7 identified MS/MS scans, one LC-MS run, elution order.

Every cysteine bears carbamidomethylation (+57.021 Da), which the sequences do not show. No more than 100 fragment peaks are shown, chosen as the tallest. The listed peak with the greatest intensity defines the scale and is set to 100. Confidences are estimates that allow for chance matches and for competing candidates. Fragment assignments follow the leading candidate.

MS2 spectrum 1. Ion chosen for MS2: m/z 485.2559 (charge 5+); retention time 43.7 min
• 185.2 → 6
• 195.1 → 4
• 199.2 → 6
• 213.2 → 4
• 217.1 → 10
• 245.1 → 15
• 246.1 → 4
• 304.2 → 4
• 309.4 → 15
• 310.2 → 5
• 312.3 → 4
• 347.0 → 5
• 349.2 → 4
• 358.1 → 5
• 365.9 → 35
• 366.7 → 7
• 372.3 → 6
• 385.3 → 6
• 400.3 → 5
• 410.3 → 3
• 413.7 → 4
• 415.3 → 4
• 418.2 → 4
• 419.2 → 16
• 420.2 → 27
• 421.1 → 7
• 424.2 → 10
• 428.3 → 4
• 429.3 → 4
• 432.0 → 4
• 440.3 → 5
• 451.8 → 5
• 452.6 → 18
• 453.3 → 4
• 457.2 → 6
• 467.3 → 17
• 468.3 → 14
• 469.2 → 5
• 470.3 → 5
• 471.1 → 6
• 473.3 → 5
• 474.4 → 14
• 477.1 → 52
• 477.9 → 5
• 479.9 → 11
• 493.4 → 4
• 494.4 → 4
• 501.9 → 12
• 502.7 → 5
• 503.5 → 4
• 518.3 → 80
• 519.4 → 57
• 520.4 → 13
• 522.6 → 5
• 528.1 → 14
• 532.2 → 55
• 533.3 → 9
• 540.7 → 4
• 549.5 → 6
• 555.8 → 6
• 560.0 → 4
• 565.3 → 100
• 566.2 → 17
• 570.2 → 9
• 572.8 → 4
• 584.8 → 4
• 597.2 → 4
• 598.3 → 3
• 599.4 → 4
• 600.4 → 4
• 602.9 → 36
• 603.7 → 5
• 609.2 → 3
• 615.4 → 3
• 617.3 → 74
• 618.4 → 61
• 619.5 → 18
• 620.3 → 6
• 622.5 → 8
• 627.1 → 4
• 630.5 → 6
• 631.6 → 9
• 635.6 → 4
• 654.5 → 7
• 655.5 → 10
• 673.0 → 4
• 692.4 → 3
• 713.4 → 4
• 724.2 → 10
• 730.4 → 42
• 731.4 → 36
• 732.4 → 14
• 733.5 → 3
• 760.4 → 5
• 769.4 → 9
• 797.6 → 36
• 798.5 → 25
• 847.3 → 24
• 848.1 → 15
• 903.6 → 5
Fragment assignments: 419.2: y4, 518.3: y5, 617.3: y6, 309.4: y6++, 730.4: y7, 365.9: y7++, 797.6: b14++, 532.2: b14+++, 847.3: b15++, 565.3: b15+++, 602.9: b16+++, 217.1: y2-NH3, 724.2: b13++ or y14-NH3++
Proposed peptide: HKPQYAPHVDTGDFVIVVNASK
ID confidence: 90%
Precursor mass error: -0.4 ppm | Bond coverage: 5 of 21

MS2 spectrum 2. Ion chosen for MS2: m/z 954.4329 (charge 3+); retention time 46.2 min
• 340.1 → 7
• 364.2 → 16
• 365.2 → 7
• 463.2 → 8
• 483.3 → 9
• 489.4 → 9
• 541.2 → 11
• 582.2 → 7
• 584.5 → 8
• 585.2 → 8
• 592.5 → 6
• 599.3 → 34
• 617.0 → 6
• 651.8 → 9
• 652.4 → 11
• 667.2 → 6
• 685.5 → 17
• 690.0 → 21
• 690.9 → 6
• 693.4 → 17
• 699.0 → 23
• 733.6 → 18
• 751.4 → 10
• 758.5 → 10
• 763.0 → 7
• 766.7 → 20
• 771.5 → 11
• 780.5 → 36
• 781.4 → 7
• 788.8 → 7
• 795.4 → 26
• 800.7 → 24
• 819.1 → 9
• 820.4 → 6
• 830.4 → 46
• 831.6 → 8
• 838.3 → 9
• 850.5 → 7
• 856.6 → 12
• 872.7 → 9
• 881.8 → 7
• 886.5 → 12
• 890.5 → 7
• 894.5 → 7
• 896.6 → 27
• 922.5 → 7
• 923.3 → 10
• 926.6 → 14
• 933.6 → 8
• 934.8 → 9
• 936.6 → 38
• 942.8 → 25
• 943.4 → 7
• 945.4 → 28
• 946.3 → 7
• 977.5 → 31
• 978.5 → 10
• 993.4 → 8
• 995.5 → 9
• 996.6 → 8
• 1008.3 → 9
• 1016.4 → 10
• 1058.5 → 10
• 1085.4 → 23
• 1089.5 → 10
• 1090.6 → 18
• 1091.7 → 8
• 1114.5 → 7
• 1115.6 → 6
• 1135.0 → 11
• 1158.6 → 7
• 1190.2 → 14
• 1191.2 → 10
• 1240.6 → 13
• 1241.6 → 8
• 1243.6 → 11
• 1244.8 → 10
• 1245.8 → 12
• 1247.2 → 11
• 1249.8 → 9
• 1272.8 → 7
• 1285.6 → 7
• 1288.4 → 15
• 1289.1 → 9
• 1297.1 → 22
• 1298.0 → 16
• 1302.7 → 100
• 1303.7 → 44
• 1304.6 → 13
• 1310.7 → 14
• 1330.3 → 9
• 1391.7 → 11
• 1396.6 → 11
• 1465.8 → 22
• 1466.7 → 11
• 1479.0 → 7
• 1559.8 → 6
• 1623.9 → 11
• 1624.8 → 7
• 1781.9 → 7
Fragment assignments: 364.2: y3, 463.2: y4, 693.4: y6, 830.4: y7, 977.5: y8, 1090.6: y9, 1302.7: y11, 1465.8: y12, 733.6: y12++, 1781.9: y15, 1089.5: y19++, 1289.1: y22++, 685.5: b5, 856.6: b7, 993.4: b8, 584.5: b10++, 1396.6: b12, 699.0: b12++, 1559.8: b13, 780.5: b13++, 886.5: b15++, 1016.4: b17++, 1085.4: b18++, 800.7: b20+++, 1249.8: b21++, 1285.6: y11-NH3, 838.3: b7-H2O, 690.0: b12-H2O++, 771.5: b13-H2O++, 489.4: y8++ or y12+++, 831.6: y7 isotope, 978.5: y8 isotope, 1091.7: y9 isotope, 1303.7: y11 isotope, 1466.7: y12 isotope
Proposed peptide: HM[Oxidation]TIWGNHSSTQYPDLFHTEVCGK
ID confidence: 90%
Also possible: HMTIW[Oxidation]GNHSSTQYPDLFHTEVCGK (10%)
Precursor mass error: +2.5 ppm | Bond coverage: 14 of 23

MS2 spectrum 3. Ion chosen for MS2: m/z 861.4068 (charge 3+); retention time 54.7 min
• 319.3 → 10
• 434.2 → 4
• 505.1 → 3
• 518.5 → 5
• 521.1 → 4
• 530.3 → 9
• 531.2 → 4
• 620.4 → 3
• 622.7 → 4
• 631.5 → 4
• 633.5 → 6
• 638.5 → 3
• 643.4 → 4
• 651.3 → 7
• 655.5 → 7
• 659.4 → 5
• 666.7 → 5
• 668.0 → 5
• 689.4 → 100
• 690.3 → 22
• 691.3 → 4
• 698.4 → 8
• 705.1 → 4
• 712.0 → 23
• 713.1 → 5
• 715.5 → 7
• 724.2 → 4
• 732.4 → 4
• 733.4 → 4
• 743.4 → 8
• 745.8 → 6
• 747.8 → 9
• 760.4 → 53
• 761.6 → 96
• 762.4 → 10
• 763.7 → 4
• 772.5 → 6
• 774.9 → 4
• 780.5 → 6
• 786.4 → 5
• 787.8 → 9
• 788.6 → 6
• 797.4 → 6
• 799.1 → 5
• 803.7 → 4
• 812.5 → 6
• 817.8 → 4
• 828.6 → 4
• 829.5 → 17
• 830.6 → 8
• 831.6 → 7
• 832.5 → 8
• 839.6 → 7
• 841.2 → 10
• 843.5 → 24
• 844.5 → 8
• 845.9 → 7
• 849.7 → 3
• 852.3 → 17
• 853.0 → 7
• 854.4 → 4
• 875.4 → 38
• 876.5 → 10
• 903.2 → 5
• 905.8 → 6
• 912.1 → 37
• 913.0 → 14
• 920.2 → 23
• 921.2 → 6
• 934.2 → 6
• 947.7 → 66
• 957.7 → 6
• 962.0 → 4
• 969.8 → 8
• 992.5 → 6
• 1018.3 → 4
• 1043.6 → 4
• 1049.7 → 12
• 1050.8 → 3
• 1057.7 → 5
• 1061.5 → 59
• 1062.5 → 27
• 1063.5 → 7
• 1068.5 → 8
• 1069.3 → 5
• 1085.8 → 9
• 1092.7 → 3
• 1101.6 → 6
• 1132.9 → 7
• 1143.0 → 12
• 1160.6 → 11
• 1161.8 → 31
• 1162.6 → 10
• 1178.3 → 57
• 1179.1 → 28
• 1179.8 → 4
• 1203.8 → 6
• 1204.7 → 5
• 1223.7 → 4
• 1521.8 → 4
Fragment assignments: 319.3: y3, 434.2: y4, 689.4: y7, 760.4: y8, 875.4: y9, 1061.5: y10, 1160.6: y11, 1068.5: y19++, 1161.8: y21++, 1057.7: b9, 655.5: b11++, 712.0: b12++, 1521.8: b13, 761.6: b13++, 912.1: b15++, 947.7: b16++, 743.4: y8-NH3, 1043.6: y10-H2O, 530.3: b5-H2O, 643.4: b6-H2O, 531.2: b5-H2O isotope, 690.3: y7 isotope, 876.5: y9 isotope, 1062.5: y10 isotope
Proposed peptide: FIGETLQMHHDLVWDAPASDGSR
ID confidence: 99%
Precursor mass error: -1.3 ppm | Bond coverage: 11 of 22

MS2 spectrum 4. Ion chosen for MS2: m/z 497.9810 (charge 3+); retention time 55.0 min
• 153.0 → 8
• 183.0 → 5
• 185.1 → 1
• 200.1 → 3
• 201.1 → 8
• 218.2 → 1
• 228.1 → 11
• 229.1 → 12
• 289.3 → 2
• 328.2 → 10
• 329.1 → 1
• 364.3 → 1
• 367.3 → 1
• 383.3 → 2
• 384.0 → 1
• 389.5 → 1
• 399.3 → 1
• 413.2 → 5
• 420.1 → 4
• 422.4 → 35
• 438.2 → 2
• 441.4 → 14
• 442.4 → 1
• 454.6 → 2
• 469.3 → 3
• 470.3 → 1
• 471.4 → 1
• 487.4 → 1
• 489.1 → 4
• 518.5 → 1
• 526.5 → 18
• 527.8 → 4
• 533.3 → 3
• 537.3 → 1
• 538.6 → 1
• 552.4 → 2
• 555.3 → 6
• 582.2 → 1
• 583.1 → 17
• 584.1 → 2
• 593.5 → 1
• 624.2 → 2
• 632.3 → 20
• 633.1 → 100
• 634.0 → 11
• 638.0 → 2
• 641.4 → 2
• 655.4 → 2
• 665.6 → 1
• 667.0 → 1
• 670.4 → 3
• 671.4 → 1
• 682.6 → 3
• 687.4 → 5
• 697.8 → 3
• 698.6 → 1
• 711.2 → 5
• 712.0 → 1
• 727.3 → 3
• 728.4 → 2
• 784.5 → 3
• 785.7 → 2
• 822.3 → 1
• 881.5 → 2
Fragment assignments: 527.8: y9++, 633.1: y11++, 422.4: y11+++, 711.2: y13++, 228.1: b3, 438.2: b5, 420.1: b5-H2O, 533.3: b6-H2O, 200.1: a3
Proposed peptide: AGVPLIEIVTKPVR
ID confidence: 90%
Precursor mass error: +1.8 ppm | Bond coverage: 3 of 13

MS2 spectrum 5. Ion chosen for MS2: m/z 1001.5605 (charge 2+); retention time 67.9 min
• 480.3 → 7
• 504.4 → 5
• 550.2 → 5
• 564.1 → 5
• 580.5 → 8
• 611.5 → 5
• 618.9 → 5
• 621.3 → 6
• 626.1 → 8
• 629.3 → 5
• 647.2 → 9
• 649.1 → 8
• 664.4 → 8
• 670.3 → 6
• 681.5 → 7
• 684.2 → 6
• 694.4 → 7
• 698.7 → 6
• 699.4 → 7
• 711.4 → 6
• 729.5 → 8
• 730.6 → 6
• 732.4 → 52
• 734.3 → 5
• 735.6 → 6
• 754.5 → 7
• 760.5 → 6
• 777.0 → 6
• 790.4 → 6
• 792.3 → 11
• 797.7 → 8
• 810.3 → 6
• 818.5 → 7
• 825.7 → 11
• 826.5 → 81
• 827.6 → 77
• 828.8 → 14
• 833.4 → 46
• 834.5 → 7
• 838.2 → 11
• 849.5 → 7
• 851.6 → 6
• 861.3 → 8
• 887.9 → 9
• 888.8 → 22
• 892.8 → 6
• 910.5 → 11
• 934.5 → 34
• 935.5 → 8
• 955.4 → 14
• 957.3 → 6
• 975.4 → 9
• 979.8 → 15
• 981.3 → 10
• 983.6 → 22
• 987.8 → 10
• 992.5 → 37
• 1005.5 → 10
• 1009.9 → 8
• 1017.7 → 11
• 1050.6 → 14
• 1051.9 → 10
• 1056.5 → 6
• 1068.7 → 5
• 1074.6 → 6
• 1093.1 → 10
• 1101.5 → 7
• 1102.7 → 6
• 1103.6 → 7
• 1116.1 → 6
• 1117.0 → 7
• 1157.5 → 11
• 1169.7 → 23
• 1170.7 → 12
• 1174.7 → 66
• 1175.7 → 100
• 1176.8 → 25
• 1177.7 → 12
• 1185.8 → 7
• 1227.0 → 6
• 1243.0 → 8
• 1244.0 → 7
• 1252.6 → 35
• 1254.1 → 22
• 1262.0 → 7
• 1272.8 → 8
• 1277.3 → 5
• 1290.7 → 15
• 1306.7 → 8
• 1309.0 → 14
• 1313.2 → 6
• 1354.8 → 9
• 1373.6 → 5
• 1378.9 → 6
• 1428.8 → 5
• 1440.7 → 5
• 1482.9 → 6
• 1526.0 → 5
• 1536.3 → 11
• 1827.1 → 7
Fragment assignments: 732.4: y8, 833.4: y9, 934.5: y10, 1005.5: y11, 797.7: b8, 910.5: b9, 1068.7: b11, 1169.7: b12, 1074.6: y12-H2O, 1050.6: b11-H2O, 1252.6: b13-H2O, 992.5: prec-H2O++, 834.5: y9 isotope, 935.5: y10 isotope, 1170.7: b12 isotope
Proposed peptide: VAELIVTALSATTPATTASGK
ID confidence: 90%
Precursor mass error: +3.5 ppm | Bond coverage: 6 of 20

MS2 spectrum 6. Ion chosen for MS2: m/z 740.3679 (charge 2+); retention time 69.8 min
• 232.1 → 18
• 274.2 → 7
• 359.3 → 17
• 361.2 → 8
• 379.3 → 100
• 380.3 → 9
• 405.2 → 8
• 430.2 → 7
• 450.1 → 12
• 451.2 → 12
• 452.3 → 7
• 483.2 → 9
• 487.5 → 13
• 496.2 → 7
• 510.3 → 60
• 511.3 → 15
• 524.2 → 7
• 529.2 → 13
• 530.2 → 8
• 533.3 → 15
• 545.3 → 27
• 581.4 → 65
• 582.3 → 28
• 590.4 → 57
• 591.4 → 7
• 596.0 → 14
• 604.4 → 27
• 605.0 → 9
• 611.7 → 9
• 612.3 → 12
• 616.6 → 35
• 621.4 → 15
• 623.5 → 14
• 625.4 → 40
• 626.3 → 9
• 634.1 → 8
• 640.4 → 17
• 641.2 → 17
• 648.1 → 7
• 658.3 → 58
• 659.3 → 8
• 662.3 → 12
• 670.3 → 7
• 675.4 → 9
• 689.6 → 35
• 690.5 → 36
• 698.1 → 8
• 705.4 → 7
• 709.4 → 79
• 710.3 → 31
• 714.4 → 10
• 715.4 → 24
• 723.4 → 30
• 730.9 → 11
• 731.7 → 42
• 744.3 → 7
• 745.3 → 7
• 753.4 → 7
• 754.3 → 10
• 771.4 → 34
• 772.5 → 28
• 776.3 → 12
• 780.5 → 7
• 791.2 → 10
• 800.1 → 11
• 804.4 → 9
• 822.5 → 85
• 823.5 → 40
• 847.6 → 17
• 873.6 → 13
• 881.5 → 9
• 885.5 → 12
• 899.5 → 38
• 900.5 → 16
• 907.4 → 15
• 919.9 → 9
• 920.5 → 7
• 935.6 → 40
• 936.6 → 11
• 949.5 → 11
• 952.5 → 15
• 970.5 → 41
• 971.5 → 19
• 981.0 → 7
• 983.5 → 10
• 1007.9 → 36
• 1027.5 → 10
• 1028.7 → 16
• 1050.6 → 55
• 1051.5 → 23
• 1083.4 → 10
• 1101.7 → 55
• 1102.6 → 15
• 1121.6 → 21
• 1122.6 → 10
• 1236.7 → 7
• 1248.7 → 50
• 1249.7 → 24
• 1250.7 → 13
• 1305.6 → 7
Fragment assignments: 232.1: y2, 379.3: y3, 510.3: y4, 581.4: y5, 709.4: y6, 822.5: y7, 935.6: y8, 1050.6: y9, 1121.6: y10, 625.4: y11++, 359.3: b3, 430.2: b4, 545.3: b5, 658.3: b6, 771.4: b7, 899.5: b8, 970.5: b9, 1101.7: b10, 1248.7: b11, 1305.6: b12, 361.2: y3-H2O, 640.4: b6-H2O, 753.4: b7-H2O, 754.3: b7-NH3, 881.5: b8-H2O, 952.5: b9-H2O, 731.7: prec-H2O++, 380.3: y3 isotope, 511.3: y4 isotope, 582.3: y5 isotope, 659.3: b6 isotope, 710.3: y6 isotope, 823.5: y7 isotope, 900.5: b8 isotope, 936.6: y8 isotope, 971.5: b9 isotope, 1051.5: y9 isotope, 1102.6: b10 isotope, 1122.6: y10 isotope
Proposed peptide: TEQADLLQAMFGR
ID confidence: 99%
Precursor mass error: +1.7 ppm | Bond coverage: 11 of 12

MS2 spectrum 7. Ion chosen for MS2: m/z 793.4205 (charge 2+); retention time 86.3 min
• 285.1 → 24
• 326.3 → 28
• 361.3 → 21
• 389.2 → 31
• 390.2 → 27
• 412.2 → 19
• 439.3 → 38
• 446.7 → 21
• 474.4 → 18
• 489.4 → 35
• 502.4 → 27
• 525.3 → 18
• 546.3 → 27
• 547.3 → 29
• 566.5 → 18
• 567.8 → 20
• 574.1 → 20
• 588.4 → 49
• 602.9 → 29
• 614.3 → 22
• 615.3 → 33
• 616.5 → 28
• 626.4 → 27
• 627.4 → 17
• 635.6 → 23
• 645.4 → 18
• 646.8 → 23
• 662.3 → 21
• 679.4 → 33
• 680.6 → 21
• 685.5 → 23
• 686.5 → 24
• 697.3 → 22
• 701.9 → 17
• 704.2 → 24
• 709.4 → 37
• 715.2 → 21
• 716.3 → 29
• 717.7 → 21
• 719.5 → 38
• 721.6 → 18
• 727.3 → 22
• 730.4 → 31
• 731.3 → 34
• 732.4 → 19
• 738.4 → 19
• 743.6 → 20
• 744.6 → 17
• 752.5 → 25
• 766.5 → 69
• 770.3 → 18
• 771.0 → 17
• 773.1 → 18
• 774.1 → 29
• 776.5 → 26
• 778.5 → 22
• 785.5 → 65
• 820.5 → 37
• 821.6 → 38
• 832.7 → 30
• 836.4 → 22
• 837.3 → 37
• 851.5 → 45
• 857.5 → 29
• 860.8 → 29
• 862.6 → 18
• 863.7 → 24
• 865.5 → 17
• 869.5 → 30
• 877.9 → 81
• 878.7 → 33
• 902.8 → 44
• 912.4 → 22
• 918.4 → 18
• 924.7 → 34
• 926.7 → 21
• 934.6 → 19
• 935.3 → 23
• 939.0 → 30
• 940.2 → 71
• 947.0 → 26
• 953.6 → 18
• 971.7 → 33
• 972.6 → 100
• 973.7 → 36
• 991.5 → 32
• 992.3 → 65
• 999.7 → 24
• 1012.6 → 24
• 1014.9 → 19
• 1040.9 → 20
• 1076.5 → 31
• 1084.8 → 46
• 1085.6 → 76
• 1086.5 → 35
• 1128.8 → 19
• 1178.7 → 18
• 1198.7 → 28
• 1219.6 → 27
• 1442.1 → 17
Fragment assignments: 489.4: y4, 546.3: y5, 709.4: y6, 971.7: y8, 1084.8: y9, 389.2: b4, 502.4: b5, 615.3: b6, 1040.9: b9, 953.6: y8-H2O, 474.4: a5
Proposed peptide: IAGFLLDFYGNEVK
ID confidence: 90%
Precursor mass error: +4.8 ppm | Bond coverage: 6 of 13

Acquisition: Sample organism: Cutibacterium granulosum DSM 20700. Digested with trypsin. Fragment spectra were generated by CID and measured on Orbitrap Fusion Lumos. MS2 resolution: low (0.5 m/z tolerance).